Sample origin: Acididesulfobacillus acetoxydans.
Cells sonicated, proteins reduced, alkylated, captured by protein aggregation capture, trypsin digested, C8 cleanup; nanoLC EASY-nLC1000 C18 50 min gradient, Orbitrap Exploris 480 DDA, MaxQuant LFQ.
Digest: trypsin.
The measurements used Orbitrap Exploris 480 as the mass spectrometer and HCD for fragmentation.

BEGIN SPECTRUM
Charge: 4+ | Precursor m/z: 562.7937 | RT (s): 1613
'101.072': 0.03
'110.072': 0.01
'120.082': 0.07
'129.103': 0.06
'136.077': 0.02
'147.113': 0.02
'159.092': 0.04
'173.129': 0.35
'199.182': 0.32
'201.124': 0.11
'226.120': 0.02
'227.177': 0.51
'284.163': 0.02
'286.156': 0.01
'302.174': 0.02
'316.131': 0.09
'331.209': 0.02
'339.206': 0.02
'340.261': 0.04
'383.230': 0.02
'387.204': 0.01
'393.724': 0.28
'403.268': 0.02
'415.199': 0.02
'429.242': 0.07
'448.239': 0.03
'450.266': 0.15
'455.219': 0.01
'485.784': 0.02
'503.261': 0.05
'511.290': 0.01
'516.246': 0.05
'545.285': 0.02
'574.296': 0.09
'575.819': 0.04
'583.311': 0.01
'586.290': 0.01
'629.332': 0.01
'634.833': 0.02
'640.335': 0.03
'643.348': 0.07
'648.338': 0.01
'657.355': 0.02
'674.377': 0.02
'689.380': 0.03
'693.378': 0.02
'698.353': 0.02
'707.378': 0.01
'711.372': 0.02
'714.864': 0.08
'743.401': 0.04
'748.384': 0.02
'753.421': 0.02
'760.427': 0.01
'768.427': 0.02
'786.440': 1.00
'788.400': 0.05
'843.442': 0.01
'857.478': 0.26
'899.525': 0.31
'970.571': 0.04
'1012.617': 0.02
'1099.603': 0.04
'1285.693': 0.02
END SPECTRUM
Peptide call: AVDRSKGEPPLYDFVAGDGVR, 0.90
Mods: none; Formula: C99H154N28O32; Monoisotopic mass: 2247.1284 Da; Matched intensity: 10%; Cleavages seen: 8 of 20; Protein match: HTH domain of SpoOJ/ParA/ParB/RepB protein (DEACI_0271, A0A8S0Y1M2); Taxon: Acididesulfobacillus acetoxydans; Order not fixed by the main ion series: A1-E8, P9-L11, G17-D18, G19-R21
Ions assigned:
574.296	y6
714.864	b13^2+
120.082	immonium F
788.400	b14^2+
503.261	y5
575.819	b11^2+
640.335	b6-NH3
136.077	immonium Y
331.209	y3
657.355	b12^2+
648.338	b12-H2O^2+
843.442	b8
Likely also present: TVTVWEIPEEVKQK/3 at m/z 562.65, with y1 147.113, b2 201.124, b3 302.174, y3 403.268, y6 760.427, y7 857.478, y9 1099.603, y10 1285.693